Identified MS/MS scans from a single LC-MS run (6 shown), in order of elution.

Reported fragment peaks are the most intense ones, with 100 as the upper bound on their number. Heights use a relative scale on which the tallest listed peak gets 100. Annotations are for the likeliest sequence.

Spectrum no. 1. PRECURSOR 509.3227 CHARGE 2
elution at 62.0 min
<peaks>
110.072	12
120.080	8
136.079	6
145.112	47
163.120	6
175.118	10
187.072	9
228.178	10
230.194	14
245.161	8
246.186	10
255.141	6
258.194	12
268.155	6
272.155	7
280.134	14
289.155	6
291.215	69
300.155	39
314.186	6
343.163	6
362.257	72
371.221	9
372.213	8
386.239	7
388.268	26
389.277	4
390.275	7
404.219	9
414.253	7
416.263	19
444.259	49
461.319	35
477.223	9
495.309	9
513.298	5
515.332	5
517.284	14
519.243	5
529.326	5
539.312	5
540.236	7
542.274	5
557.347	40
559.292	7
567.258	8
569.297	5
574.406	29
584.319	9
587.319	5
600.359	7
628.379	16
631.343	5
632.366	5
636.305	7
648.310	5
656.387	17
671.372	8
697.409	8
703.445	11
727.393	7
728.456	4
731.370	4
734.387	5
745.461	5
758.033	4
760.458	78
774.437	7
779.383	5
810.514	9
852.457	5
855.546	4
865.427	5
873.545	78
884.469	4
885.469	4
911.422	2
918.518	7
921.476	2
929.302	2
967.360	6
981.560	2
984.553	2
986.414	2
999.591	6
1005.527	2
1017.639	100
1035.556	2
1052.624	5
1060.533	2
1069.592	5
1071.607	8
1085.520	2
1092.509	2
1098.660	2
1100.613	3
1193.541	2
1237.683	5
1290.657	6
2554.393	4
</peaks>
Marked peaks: 258.194 -> b1, 291.215 -> y1, 300.155 -> int(GEL), 362.257 -> y2, 416.263 -> a3, 444.259 -> b3, 461.319 -> y3, 557.347 -> b4, 574.406 -> y4, 703.445 -> y5, 760.458 -> y6
Possible sequences:
1. [iTRAQ4plex]-IGELVAK[iTRAQ4plex], high, 98%
Calculated mass: 1016.6474 Da | Explained intensity: 37% | Observed mass: 1016.631 Da | Order not fixed by the main ion series: none

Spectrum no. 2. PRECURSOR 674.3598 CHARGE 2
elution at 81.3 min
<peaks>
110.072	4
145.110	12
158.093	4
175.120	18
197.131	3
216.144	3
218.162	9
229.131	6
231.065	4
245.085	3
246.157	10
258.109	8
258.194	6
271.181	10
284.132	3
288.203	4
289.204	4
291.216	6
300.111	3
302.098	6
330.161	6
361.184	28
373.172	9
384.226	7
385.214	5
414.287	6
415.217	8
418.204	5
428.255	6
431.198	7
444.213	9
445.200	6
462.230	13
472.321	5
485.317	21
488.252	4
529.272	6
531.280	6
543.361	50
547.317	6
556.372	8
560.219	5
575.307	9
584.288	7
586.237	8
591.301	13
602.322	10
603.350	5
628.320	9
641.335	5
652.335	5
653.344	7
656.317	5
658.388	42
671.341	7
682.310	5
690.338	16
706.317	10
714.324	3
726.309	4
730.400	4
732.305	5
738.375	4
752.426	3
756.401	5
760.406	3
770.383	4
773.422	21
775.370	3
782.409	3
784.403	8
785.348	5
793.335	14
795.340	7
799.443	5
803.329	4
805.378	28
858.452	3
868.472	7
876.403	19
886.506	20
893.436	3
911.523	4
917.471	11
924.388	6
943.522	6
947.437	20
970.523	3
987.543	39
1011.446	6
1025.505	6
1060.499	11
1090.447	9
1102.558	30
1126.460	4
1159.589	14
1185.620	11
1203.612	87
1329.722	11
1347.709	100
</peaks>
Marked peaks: 145.110 -> cleaved tag, 158.093 -> y1-17, 175.120 -> y1, 218.162 -> a1, 246.157 -> b1, 258.109 -> int(DAA), 271.181 -> y2-17, 288.203 -> y2, 302.098 -> int(DDA), 361.184 -> b2, 444.213 -> b3-18, 462.230 -> b3, 472.321 -> y4, 543.361 -> y5, 547.317 -> a4, 575.307 -> b4, 658.388 -> y6, 690.338 -> b5, 756.401 -> y7-17, 773.422 -> y7, 805.378 -> b6, 868.472 -> y8-18, 876.403 -> b7, 886.506 -> y8, 947.437 -> b8, 970.523 -> y9-17, 987.543 -> y9, 1102.558 -> y10
Possible sequences:
1. [iTRAQ4plex]-TDTLDDAALLR, high, 99%
Calculated mass: 1346.7163 Da | Explained intensity: 42% | Observed mass: 1346.705 Da | Order not fixed by the main ion series: none

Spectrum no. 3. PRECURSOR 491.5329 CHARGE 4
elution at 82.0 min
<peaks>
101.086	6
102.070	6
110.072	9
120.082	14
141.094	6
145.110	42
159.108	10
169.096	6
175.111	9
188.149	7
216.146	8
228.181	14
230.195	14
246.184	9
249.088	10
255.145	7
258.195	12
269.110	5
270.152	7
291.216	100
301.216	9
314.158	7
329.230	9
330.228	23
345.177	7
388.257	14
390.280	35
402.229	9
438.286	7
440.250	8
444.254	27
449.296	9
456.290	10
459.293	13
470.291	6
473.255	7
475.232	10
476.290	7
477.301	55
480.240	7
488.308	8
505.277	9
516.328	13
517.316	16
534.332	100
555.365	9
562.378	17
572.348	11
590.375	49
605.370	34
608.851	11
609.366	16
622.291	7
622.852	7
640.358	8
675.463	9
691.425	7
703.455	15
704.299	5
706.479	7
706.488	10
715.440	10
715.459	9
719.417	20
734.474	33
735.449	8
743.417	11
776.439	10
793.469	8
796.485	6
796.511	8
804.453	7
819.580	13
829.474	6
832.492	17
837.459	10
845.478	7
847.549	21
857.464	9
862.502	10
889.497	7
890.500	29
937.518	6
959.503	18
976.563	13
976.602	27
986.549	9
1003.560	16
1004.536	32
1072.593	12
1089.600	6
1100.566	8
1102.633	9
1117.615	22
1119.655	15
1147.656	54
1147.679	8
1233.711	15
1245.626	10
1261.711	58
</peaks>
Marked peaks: 120.082 -> imm. F, 145.110 -> cleaved tag, 230.195 -> a1, 258.195 -> b1, 291.216 -> y1, 390.280 -> y2, 459.293 -> y3-18, 516.328 -> y4-18, 517.316 -> b7(2+), 534.332 -> y4, 572.348 -> int(GK[iTRAQ4plex]LE), 590.375 -> int(FGK[iTRAQ4plex]L), 605.370 -> y5, 622.852 -> b9-17(2+), 706.479 -> a4, 734.474 -> b4, 847.549 -> b5, 976.602 -> b6, 1147.679 -> b8, 1233.711 -> a9, 1261.711 -> b9
Possible sequences:
1. [iTRAQ4plex]-IFGK[iTRAQ4plex]LEGNNPAGSVK[iTRAQ4plex], high, 99%
Calculated mass: 1962.1264 Da | Explained intensity: 41% | Observed mass: 1962.102 Da | Order not fixed by the main ion series: F2-K4, G12-S13

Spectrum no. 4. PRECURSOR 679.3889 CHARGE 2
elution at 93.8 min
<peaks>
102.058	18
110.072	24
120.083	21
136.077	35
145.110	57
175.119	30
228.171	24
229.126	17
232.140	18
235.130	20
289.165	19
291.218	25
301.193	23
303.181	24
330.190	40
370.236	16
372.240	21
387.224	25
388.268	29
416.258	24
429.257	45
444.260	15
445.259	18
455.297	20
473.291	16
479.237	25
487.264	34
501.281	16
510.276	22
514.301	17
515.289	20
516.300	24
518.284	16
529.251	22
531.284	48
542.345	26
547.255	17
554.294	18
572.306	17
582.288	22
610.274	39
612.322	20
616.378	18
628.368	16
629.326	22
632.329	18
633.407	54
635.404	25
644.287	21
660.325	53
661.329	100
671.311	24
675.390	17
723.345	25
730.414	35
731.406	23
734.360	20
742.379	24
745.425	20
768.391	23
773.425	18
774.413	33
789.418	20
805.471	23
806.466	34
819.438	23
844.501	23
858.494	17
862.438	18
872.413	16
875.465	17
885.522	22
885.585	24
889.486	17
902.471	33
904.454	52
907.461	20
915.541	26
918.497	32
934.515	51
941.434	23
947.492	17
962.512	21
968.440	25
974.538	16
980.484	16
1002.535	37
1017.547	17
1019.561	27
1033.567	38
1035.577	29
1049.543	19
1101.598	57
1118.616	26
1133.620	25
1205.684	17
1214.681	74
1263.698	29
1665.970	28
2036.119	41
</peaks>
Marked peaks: 145.110 -> cleaved tag, 175.119 -> y1, 330.190 -> y6(2+), 416.258 -> a3, 444.260 -> b3, 473.291 -> y4, 515.289 -> b4, 628.368 -> b5, 730.414 -> y7, 885.522 -> b8
Possible sequences:
1. [iTRAQ4plex]-LGEALASVQAVR, fairly high, 90%
Calculated mass: 1356.7847 Da | Explained intensity: 10% | Observed mass: 1356.763 Da | Order not fixed by the main ion series: L1-E3, S7-V8, Q9-V11

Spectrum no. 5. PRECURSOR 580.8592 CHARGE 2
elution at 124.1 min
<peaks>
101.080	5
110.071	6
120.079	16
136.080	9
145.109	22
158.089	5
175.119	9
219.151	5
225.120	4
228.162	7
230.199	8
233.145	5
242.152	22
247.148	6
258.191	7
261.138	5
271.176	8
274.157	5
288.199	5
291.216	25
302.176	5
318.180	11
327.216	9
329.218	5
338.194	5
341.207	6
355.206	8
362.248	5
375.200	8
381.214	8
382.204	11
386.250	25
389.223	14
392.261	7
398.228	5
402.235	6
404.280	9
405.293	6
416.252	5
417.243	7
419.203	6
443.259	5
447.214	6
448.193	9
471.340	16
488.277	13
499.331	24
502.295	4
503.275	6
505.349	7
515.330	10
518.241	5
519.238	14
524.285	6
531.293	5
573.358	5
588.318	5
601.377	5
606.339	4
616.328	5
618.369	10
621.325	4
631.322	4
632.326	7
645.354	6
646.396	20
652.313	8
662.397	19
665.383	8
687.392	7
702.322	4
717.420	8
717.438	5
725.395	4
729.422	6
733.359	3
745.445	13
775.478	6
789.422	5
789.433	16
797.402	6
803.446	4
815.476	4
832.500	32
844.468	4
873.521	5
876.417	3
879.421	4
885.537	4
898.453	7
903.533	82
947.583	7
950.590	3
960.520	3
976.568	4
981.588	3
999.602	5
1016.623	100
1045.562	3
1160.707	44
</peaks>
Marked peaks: 120.079 -> imm. F, 145.109 -> cleaved tag, 158.089 -> y1-17, 175.119 -> y1, 230.199 -> a1, 258.191 -> b1, 271.176 -> y2-17, 288.199 -> y2, 318.180 -> int(GLF), 375.200 -> int(FVQ), 386.250 -> b3, 416.252 -> y3, 471.340 -> a4, 499.331 -> b4, 515.330 -> y4, 646.396 -> b5, 662.397 -> y5, 775.478 -> y6, 815.476 -> y7-17, 832.500 -> y7, 873.521 -> b7, 903.533 -> y8
Possible sequences:
1. [iTRAQ4plex]-LAGLFVQLR, high, 99%
Calculated mass: 1159.7199 Da | Explained intensity: 35% | Observed mass: 1159.704 Da | Order not fixed by the main ion series: none

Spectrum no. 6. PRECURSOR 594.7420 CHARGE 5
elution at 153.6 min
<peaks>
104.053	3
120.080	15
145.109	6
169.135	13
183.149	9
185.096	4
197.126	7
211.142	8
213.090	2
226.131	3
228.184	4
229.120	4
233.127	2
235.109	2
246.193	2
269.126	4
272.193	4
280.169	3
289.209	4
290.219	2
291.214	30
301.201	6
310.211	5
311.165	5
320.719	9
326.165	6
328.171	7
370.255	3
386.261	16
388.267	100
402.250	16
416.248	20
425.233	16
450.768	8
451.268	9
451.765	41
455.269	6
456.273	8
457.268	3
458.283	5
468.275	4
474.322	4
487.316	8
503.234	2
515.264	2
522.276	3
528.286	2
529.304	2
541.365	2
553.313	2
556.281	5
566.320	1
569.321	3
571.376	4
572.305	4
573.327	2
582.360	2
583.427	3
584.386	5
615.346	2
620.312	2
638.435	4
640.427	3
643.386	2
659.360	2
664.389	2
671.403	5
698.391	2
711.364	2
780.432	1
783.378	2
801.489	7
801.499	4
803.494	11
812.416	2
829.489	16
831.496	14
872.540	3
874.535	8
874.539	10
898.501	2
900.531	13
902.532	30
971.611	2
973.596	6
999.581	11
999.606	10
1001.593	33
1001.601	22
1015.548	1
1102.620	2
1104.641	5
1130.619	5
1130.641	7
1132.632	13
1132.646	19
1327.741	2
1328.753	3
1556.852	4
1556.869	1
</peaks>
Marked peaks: 104.053 -> imm. M, 120.080 -> imm. F, 145.109 -> cleaved tag, 183.149 -> int(PI-28), 197.126 -> int(PV), 211.142 -> int(PI), 291.214 -> y1, 310.211 -> int(PVI), 370.255 -> y2-18, 388.267 -> y2, 416.248 -> b5(2+), 451.765 -> b6(2+), 474.322 -> b2, 571.376 -> b3, 584.386 -> y4, 615.346 -> b9(2+), 803.494 -> a5, 831.496 -> b5, 874.535 -> a6, 902.532 -> b6, 1001.601 -> b7, 1104.641 -> a8, 1132.646 -> b8, 1328.753 -> b10, 1556.869 -> b12
Possible sequences:
1. [iTRAQ4plex]-K[iTRAQ4plex]GPPYAVMPVIDPIVAGTGFSPVPK[iTRAQ4plex], high, 98%
Calculated mass: 2968.6825 Da | Explained intensity: 48% | Observed mass: 2968.674 Da | Order not fixed by the main ion series: K1-G2, P4-Y5, I11-D12, P13-S21, P22-V23

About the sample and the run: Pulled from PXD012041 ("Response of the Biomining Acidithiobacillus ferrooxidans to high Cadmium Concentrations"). The sample analysed here came from Acidithiobacillus ferrooxidans ATCC 53993. Recorded for this sample: strain: ATCC 53993; material: cells; itraq mix: control (114), adapted to 100 mM CdSO4 (115), 60 min shock in 75 mM CdSO4 (116). Proteins were subjected to digestion with trypsin. The instrument in this experiment was TripleTOF 5600.